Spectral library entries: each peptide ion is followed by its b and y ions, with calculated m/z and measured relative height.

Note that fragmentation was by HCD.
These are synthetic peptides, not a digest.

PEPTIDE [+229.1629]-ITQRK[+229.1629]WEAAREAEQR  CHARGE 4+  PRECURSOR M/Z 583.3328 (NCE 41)
175.1190,699(y1) 303.1775,999(y2) 343.2543,100(b1) 364.7345,80(b4(2+)) 394.7041,40(y6(2+)) 432.2201,40(y3)
444.3019,50(b2) 465.7412,340(y8(2+)) 467.6187,70(b7(3+)) 503.2572,180(y4) 534.9565,40(y11(3+)) 567.0104,60(b10(3+))
610.0247,40(b11(3+)) 632.2998,150(y5) 633.7037,50(b12(3+)) 663.3589,110(y14(3+)) 676.7179,330(b13(3+)) 700.9244,110(b7(2+))
719.4041,699(b14(3+)) 771.9615,40(b9(2+))

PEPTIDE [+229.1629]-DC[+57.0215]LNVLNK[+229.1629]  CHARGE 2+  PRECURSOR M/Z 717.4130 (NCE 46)
345.1971,879(b1) 376.2757,290(y1) 490.3187,260(y2) 505.2278,789(b2) 603.4027,170(y3) 618.3119,360(b3)
702.4711,50(y4) 732.3548,999(b4) 816.5141,30(y5) 831.4232,160(b5) 944.5073,30(b6) 1058.5502,10(b7)

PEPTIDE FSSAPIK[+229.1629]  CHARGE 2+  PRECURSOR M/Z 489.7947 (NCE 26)
235.1077,100(b2) 322.1397,60(b3) 329.2285,60(y4(2+)) 376.2757,140(y1) 393.1768,50(b4) 489.3598,599(y2)
586.4125,999(y3) 657.4497,60(y4) 744.4817,100(y5) 831.5137,30(y6)

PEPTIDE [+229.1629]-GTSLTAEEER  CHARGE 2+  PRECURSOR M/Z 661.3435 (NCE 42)
175.1190,999(y1) 287.1917,170(b1) 304.1616,809(y2) 388.2393,150(b2) 424.2114,10(y7(2+)) 433.2041,220(y3)
475.2714,300(b3) 562.2467,30(y4) 588.3555,250(b4) 633.2839,60(y5) 689.4031,250(b5) 734.3315,60(y6)
760.4402,160(b6) 847.4156,30(y7) 889.4828,150(b7) 934.4476,40(y8) 1018.5255,70(b8) 1035.4952,20(y9)
1147.5680,60(b9)

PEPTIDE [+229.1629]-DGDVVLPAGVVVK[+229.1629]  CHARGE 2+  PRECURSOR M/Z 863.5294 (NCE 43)
345.1971,949(b1) 376.2757,569(y1) 402.2186,50(b2) 475.3441,370(y2) 517.2455,999(b3) 574.4125,230(y3)
616.3140,539(b4) 673.4810,40(y4) 715.3824,579(b5) 730.5024,90(y5) 801.5396,40(y6) 828.4664,330(b6)
898.5923,280(y7) 925.5192,10(b7) 996.5563,30(b8) 1011.6764,50(y8) 1053.5778,50(b9) 1152.6462,30(b10)
1251.7146,10(b11) 1381.8616,20(y12)

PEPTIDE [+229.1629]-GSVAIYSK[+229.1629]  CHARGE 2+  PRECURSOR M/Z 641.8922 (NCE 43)
287.1917,260(b1) 374.2237,629(b2) 376.2757,290(y1) 455.2840,40(y6(2+)) 463.3078,350(y2) 473.2921,569(b3)
544.3292,999(b4) 626.3711,330(y3) 657.4133,350(b5) 739.4551,100(y4) 810.4922,110(y5) 820.4766,110(b6)
907.5087,40(b7) 909.5607,20(y6) 996.5927,20(y7)

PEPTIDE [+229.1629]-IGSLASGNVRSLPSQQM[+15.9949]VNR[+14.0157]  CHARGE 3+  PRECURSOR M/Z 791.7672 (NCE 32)
189.1346,699(y1) 303.1775,140(y2) 343.2543,829(b1) 400.2757,180(b2) 402.2459,80(y3) 487.3078,270(b3)
495.2453,250(y8(2+)) 592.8511,709(b10(2+)) 600.3918,210(b4) 636.3671,310(b11(2+)) 671.4290,310(b5) 692.9091,999(b12(2+))
722.8881,120(y12(2+)) 741.4355,190(b13(2+)) 784.9515,250(b14(2+)) 815.4824,130(b7) 848.9808,440(b15(2+)) 887.4548,190(y16(2+))
913.0101,340(b16(2+)) 929.5254,270(b8) 986.5278,220(b17(2+)) 987.5129,120(y18(2+)) 989.4833,599(y8) 1016.0236,669(y19(2+))
1036.0620,110(b18(2+)) 1093.0835,340(b19(2+)) 1189.5994,140(y10)

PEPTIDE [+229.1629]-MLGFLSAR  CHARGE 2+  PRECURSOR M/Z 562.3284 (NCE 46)
175.1190,819(y1) 246.1561,120(y2) 361.2107,539(b1) 446.2722,90(y4) 474.2948,260(b2) 531.3162,999(b3)
593.3406,40(y5) 678.3846,669(b4) 763.4461,190(y7) 791.4687,120(b5) 878.5007,40(b6)

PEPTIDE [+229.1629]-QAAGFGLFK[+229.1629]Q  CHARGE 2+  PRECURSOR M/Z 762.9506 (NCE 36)
147.0764,40(y1) 358.2288,999(b1) 429.2659,619(b2) 500.3030,450(b3) 504.3343,390(y2) 557.3245,310(b4)
651.4027,310(y3) 689.9160,400(b9(2+)) 704.3929,230(b5) 761.4144,300(b6) 764.4868,120(y4) 821.5082,270(y5)
874.4984,260(b7) 968.5767,120(y6) 1021.5668,200(b8) 1025.5981,270(y7) 1096.6353,220(y8) 1167.6724,260(y9)